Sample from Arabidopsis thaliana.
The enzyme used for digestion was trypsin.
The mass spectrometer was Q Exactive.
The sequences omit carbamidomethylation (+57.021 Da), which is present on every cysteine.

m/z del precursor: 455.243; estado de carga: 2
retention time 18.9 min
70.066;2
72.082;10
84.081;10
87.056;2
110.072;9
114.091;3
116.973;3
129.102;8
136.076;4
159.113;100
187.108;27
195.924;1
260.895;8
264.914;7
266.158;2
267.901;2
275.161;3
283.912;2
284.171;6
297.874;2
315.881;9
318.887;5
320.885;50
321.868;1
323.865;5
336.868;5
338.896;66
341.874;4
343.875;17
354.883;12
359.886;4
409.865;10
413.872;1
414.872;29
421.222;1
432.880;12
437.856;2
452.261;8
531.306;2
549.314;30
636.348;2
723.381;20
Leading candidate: SVSSPPAHK
Probability correct: 0.99
Calculated monoisotopic mass: 908.4716 Da
Explained intensity: 47%
Bonds covered: 5 of 8
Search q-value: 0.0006
Precursor neutral mass: 908.471 Da
Order not shown by the fragments: S1-V2, P6-A7, H8-K9
Ion assignments: {"284.17": "y2", "452.26": "y4", "549.31": "y5", "275.16": "y5++", "636.35": "y6", "723.38": "y7", "187.11": "b2", "129.10": "y1-H2O", "159.11": "a2", "70.07": "immonium P", "72.08": "immonium V", "84.08": "immonium K-NH3", "110.07": "immonium H"}